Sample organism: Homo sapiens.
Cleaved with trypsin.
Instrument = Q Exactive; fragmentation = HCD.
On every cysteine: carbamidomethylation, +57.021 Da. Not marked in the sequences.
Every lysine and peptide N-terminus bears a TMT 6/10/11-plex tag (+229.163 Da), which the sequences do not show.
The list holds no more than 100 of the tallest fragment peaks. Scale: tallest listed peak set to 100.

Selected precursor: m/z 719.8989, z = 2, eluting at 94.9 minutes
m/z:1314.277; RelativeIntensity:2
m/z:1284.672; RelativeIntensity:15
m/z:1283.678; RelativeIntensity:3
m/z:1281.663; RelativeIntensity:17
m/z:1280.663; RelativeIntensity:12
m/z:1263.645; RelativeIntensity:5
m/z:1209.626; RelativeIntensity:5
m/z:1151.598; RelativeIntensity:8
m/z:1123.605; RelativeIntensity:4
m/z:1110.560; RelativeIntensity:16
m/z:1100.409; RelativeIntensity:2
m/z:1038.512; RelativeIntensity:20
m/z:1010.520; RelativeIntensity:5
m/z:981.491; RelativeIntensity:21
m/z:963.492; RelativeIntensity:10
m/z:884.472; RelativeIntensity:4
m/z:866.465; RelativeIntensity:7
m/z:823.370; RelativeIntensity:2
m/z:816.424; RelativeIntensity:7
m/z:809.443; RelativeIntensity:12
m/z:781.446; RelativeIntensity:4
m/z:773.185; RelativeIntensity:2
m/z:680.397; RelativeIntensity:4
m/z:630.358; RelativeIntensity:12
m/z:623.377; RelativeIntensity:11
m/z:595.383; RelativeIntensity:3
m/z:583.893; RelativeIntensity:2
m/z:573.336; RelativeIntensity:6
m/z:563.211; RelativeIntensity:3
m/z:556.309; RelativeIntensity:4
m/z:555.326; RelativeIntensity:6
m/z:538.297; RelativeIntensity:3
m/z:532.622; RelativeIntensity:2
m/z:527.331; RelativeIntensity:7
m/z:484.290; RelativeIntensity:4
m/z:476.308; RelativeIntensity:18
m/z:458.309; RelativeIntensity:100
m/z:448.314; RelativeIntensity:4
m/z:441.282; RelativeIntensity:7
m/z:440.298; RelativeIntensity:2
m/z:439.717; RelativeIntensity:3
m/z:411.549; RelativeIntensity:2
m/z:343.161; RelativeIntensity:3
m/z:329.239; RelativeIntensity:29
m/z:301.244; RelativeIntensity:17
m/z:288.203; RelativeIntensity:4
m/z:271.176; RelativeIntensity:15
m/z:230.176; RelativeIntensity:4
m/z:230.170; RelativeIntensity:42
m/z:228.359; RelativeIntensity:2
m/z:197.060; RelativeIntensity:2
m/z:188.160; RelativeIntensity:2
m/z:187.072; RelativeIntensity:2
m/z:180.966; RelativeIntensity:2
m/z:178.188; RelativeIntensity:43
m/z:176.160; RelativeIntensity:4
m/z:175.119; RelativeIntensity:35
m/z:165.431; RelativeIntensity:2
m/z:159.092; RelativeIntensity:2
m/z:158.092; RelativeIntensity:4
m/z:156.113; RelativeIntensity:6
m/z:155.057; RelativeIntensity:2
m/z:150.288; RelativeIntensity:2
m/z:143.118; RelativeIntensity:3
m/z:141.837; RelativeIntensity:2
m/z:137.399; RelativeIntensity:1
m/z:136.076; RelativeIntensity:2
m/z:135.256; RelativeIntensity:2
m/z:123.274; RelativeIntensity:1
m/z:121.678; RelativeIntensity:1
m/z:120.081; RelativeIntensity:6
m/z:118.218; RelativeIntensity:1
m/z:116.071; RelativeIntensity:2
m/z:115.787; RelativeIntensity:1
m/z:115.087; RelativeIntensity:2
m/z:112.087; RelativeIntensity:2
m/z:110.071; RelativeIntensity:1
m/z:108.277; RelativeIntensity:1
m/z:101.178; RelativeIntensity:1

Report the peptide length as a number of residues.
Residue count: 11.

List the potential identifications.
{"VFFGEGDGIIR": "99%"}

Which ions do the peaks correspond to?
{"458.31": "y4", "230.17": "whole tag", "175.12": "y1", "329.24": "b1", "981.49": "b7", "1038.51": "b8", "476.31": "b2", "301.24": "a1", "1110.56": "y10", "271.18": "y2-NH3", "809.44": "b5", "630.36": "y6", "623.38": "b3", "963.49": "y9", "1151.60": "b9", "816.42": "y8", "866.47": "b6", "441.28": "y4-NH3", "555.33": "y5-H2O", "573.34": "y5", "120.08": "F immonium", "1010.52": "a8", "1123.61": "a9", "680.40": "b4", "781.45": "a5", "556.31": "y5-NH3", "448.31": "a2", "288.20": "y2", "158.09": "y1-NH3", "343.16": "internal GDGI", "595.38": "a3", "440.30": "y4-H2O", "187.07": "internal GE", "112.09": "R-NH3 immonium"}

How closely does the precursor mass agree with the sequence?
That is an error of +0.9 ppm, since the calculated m/z is 719.8982.

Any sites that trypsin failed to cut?
The peptide contains none.